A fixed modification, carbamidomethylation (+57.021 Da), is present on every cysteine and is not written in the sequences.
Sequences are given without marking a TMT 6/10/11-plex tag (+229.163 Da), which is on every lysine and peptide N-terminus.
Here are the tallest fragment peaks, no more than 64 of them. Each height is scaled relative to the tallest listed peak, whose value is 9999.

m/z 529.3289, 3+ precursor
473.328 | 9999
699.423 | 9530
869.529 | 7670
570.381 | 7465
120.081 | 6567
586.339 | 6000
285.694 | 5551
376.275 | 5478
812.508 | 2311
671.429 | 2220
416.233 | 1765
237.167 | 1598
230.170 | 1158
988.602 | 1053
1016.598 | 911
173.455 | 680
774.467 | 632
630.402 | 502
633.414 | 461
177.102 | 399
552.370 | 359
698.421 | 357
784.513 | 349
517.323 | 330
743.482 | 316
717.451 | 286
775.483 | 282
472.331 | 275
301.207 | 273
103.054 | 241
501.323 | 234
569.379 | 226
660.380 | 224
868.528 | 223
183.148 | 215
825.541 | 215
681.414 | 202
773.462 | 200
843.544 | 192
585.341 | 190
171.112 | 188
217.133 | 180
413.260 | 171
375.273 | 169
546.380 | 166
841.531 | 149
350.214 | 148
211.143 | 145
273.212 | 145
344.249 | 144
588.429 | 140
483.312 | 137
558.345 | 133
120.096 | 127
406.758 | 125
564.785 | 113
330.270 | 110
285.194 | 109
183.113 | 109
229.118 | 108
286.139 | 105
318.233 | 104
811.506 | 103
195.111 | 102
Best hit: ADLGLLGFPPK [0.99]
PTMs: only the fixed ones
Formula: C70[13C]8H126N14[15N]2O18
Calculated mass: 1584.9645 Da
Explained intensity: 90%
Backbone bonds with an ion: 9 of 10
Precursor neutral mass: 1584.965 Da
Residues the ladder does not order: L3-G4
Peaks accounted for: 473.33 -> y2, 699.42 -> b5, 869.53 -> b7, 570.38 -> y3, 120.08 -> immonium F, 586.34 -> b4, 285.69 -> y3^2+, 376.28 -> y1, 812.51 -> b6, 671.43 -> a5, 416.23 -> b2, 237.17 -> y2^2+, 230.17 -> whole tag, 988.60 -> a8, 1016.60 -> b8, 774.47 -> y5, 552.37 -> y3-H2O, 784.51 -> a6, 717.45 -> y4, 301.21 -> b1, 501.32 -> a3, 681.41 -> b5-H2O, 171.11 -> internal LG, 841.53 -> a7, 273.21 -> a1, 558.35 -> a4, 229.12 -> internal DL, 286.14 -> internal DLG, 195.11 -> internal PP
Probable co-eluting peptide: SSIILPLSGLK (3+), giving 546.38 -> y3, 630.40 -> b4, 633.41 -> y4, 743.48 -> b5, 843.54 -> y6

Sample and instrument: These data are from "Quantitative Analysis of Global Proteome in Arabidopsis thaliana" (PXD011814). The sample material stems from Arabidopsis thaliana. Sample conditions: material: seedling. The digesting enzyme was trypsin. Instrument: Q Exactive (fragmentation by HCD).